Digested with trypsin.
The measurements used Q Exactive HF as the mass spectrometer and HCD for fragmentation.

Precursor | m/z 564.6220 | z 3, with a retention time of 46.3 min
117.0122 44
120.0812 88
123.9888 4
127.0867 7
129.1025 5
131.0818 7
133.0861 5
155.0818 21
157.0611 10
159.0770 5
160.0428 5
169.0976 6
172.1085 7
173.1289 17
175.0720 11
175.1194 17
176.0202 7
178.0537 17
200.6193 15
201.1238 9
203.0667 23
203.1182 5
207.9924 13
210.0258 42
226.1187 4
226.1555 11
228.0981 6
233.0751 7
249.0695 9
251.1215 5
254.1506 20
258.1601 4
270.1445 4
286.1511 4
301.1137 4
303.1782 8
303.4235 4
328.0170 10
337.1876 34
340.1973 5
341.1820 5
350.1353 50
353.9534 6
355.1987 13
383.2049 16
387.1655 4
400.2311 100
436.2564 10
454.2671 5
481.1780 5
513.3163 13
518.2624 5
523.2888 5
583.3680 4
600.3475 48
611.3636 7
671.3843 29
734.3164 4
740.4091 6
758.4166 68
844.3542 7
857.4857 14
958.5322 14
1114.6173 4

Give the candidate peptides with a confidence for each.
SDFMPGVTVSASLPAGR [99%]

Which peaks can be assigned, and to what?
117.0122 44 none
120.0812 88 imm(F)
123.9888 4 none
127.0867 7 internal PG-CO
129.1025 5 none
131.0818 7 internal SA-CO
133.0861 5 none
155.0818 21 internal PG
157.0611 10 none
159.0770 5 internal SA
160.0428 5 none
169.0976 6 internal PA
172.1085 7 none
173.1289 17 internal VT-CO
175.0720 11 a2
175.1194 17 y1
176.0202 7 none
178.0537 17 none
200.6193 15 y4²⁺
201.1238 9 internal VT
203.0667 23 b2
203.1182 5 none
207.9924 13 none
210.0258 42 none
226.1187 4 internal PAG
226.1555 11 none
228.0981 6 none
233.0751 7 none
249.0695 9 none
251.1215 5 none
254.1506 20 internal PGV
258.1601 4 none
270.1445 4 none
286.1511 4 y3-NH3
301.1137 4 none
303.1782 8 y3
303.4235 4 none
328.0170 10 none
337.1876 34 none
340.1973 5 none
341.1820 5 none
350.1353 50 b3
353.9534 6 none
355.1987 13 internal PGVT
383.2049 16 y4-NH3
387.1655 4 none
400.2311 100 y4
436.2564 10 none
454.2671 5 internal PGVTV
481.1780 5 b4
513.3163 13 y5
518.2624 5 none
523.2888 5 none
583.3680 4 none
600.3475 48 y6
611.3636 7 none
671.3843 29 y7
734.3164 4 b7
740.4091 6 y8-H2O
758.4166 68 y8
844.3542 7 none
857.4857 14 y9
958.5322 14 y10
1114.6173 4 y12

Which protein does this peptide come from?
Outer membrane protein OprM (oprM, A0A0S4KS28), residues 92 to 108.

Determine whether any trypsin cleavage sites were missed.
None present.

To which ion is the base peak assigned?
mz=400.2311; ion=y4; description=the last 4 residues (PAGR), charge 1+